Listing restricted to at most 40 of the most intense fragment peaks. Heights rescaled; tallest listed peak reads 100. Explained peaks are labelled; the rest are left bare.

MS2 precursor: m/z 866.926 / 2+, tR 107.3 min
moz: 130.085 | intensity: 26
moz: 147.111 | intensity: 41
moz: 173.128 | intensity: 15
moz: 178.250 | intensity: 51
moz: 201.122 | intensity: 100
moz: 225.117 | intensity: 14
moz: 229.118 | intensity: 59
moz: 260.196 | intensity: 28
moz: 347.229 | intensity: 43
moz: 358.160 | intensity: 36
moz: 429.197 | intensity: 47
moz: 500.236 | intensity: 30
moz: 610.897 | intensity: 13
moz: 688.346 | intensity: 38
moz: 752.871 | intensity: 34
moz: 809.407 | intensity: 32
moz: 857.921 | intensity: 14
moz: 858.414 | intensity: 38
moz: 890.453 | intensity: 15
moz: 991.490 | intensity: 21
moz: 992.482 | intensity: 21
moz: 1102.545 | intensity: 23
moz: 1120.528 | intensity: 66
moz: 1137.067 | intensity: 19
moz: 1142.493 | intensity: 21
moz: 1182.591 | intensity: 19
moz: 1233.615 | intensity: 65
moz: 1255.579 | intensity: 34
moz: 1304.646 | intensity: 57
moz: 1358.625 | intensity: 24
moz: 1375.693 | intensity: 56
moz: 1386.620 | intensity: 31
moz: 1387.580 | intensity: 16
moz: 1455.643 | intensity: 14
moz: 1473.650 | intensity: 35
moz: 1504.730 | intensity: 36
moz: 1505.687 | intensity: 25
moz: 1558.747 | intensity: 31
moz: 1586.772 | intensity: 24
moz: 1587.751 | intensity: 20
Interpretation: no peptide assigned
Observed mass: 1731.837 Da

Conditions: Recorded for this sample: organism: Saccharomyces cerevisiae. The proteins were cleaved with trypsin. Fragmentation: HCD.